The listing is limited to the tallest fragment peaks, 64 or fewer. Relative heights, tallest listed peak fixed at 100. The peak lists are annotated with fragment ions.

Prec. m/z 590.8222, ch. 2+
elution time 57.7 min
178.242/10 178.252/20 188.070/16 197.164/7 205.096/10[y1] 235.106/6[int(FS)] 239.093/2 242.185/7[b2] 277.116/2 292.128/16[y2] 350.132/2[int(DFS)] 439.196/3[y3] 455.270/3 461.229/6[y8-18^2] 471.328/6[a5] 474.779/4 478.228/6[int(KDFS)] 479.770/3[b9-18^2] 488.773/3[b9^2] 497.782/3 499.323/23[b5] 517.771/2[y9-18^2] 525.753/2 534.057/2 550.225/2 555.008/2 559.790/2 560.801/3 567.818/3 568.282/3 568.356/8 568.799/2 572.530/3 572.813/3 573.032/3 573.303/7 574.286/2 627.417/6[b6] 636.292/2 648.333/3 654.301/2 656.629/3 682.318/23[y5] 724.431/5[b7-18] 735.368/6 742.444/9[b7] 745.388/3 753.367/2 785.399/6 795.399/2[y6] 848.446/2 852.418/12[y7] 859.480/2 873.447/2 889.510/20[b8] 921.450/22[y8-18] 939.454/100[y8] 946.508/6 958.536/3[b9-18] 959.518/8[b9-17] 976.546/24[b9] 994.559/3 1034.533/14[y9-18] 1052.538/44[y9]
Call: KISGIKDFSW (99%)
Mods: none
Chemical formula: C56H85N13O15
Calculated mass: 1179.6288 Da
Mass error: +0.9 ppm
Explained intensity: 71%
Bond coverage: 9 of 9
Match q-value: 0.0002
Organism: Homo sapiens
Precursor neutral mass: 1179.630 Da
Stretches of unproven order: none

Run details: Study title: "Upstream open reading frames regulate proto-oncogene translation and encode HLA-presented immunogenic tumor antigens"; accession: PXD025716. In terms of species, the sample is from Homo sapiens. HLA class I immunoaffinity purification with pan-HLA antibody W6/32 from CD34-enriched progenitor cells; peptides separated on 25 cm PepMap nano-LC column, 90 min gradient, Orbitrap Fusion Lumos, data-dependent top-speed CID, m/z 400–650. Sample conditions: material: CD34-enriched hematopoietic progenitor cells from mobilized blood; clinical group: benign (no hematological malignancy); extract: HLA class I peptides (W6/32 immunoaffinity); method: nano-LC-MS/MS, Orbitrap Fusion Lumos, CID, positive. No enzymatic digestion preceded the measurement of these peptides. Dissociation method: CID.